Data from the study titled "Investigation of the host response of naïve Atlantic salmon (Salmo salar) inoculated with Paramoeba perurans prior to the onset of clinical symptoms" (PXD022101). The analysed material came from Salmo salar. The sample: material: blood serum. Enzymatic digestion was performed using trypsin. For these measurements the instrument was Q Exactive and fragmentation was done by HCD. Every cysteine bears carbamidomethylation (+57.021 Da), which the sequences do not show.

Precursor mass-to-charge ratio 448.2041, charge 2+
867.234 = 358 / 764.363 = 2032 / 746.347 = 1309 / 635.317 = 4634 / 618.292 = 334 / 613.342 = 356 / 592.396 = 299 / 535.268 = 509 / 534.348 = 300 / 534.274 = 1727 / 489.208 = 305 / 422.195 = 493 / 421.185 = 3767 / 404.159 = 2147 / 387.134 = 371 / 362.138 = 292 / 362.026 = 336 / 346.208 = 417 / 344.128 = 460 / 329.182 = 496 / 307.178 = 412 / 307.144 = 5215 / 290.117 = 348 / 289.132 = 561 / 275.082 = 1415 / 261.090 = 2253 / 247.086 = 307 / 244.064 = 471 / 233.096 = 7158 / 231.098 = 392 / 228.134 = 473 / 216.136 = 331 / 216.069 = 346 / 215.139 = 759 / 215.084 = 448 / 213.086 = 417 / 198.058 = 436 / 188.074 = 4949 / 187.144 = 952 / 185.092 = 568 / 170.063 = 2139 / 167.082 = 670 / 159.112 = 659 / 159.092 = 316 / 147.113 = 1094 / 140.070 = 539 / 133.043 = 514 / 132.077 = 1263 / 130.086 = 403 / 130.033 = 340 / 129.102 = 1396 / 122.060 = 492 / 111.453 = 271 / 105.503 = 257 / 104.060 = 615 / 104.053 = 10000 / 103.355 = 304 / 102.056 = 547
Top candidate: METLNCK
Probability correct: 99%
Mods: only the fixed ones
Backbone bonds with an ion: 6 of 6
Protein: Complement component C6 (CO6, C0H9G0)
Protein positions: 136-142
Organism: Salmo salar
Explained peaks: 102.06 immonium E, 104.05 immonium M, 129.10 y1-18, 130.09 y1-17, 133.04 immonium C(cam), 147.11 y1, 187.14 internal TL-28, 213.09 internal ET-18, 215.14 internal TL, 228.13 internal LN, 231.10 internal ET, 233.10 a2, 247.09 internal NC-28, 261.09 b2, 275.08 internal NC, 289.13 y2-18, 290.12 y2-17, 307.14 y2, 329.18 internal TLN, 344.13 b3-18, 362.14 b3, 404.16 y3-17, 421.19 y3, 534.27 y4, 618.29 y5-17, 635.32 y5, 746.35 y6-18, 764.36 y6